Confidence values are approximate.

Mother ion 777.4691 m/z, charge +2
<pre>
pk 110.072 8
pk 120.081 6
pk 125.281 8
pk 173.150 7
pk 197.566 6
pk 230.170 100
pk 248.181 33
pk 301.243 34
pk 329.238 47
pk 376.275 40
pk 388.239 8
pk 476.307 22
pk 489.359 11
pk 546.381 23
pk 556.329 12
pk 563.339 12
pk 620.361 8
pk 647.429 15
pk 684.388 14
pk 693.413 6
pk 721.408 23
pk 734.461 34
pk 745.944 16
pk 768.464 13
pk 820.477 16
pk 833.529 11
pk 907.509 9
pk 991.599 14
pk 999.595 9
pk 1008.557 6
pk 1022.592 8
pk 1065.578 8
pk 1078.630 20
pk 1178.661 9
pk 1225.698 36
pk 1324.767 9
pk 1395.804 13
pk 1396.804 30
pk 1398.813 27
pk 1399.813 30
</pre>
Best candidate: (tmt)-VFSGTVSTGLK(tmt) - 99%
Mods: a TMT 6/10/11-plex tag on the N-terminus and a TMT 6/10/11-plex tag on K11; Formula: C65[13C]8H122N14[15N]2O20; Calculated mass: 1552.9230 Da; Share of listed intensity explained: 69%; Protein match: Tr-type G domain-containing protein (eef2, A0A8C5CQP6); Position in protein: 416-426; Organism: Gadus morhua; Neutral mass: 1552.924 Da; Order not shown by the fragments: none
Identified fragments: y1 +K(tmt) 376.275 | y2 +L 489.359 | y3 +G 546.381 | y4 +T 647.429 | y5 +S 734.461 | y6 +V 833.529 | y8 +GT 991.599 | y9 +S 1078.630 | y10 +F 1225.698 | b1 +(tmt)-V 329.238 | b2 +F 476.307 | b3 +S 563.339 | b4 +G 620.361 | b5 +T 721.408 | b6 +V 820.477 | b7 +S 907.509 | b8 +T 1008.557 | b9 +G 1065.578 | b10 +L 1178.661 | a1 301.243 | a5 693.413 | p-H2O++ 768.464 | F immonium 120.081 | tag ion 230.170

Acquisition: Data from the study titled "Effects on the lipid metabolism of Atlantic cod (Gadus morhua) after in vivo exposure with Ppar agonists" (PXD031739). The sample was sourced from Gadus morhua. Liver lysed in urea, trypsin digested, TMT 10-plex labelled, high-pH reversed-phase fractionated into 8 fractions, 2-hour nano-LC gradient, Q Exactive HF. Sample conditions: material: liver. The digestion used trypsin. Precursors were fragmented using HCD.